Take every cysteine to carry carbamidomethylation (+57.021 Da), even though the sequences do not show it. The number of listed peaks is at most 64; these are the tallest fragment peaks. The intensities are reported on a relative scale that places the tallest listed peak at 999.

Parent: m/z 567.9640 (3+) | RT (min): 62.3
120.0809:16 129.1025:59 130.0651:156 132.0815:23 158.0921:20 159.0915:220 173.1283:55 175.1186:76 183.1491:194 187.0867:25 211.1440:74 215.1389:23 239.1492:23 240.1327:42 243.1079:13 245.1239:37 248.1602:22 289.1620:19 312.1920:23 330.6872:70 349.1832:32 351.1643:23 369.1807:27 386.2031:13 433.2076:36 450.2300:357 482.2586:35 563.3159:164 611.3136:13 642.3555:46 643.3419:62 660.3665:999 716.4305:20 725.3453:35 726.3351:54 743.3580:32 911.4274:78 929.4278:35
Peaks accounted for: 175.12 (y1+ +R) | 349.18 (y3+ +SS) | 450.23 (y4+ +T) | 563.32 (y5+ +I) | 660.37 (y6+ +P) | 330.69 (y6++) | 386.20 (b3+ +QKE) | 743.36 (b6+ +IED) | 929.43 (b7+ +W) | 158.09 (y1-NH3+) | 245.12 (y2-NH3+) | 433.21 (y4-NH3+) | 642.36 (y6-H2O+) | 643.34 (y6-NH3+) | 239.15 (b2-H2O+) | 240.13 (b2-NH3+) | 120.08 (b2-H2O++) | 369.18 (b3-NH3+) | 482.26 (b4-NH3+) | 725.35 (b6-H2O+) | 726.34 (b6-NH3+) | 911.43 (b7-H2O+) | 183.15 (internal LP-CO) | 211.14 (internal LP) | 215.14 (internal IT) | 312.19 (internal PIT) | 159.09 (imm(W))
Leading candidate: QKEIEDWLPITSSR (99%)
Molecular formula: C75H120N20O25 | Calculated mass: 1700.8733 Da | Precursor mass error: -1.9 ppm | Matched intensity: 87% | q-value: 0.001 | Source protein: Lysine histidine transporter 1 (LHT1, Q9FKS8) | Organism: Arabidopsis thaliana | Observed mass: 1700.870 Da | Residues the ladder does not order: Q1-E3, I4-D6

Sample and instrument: The sample was prepared from Arabidopsis thaliana. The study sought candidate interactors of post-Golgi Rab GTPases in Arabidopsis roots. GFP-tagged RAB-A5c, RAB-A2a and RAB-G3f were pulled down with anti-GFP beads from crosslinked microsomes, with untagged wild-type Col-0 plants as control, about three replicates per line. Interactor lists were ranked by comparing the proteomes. Cleaved with trypsin. Instrument = Q Exactive.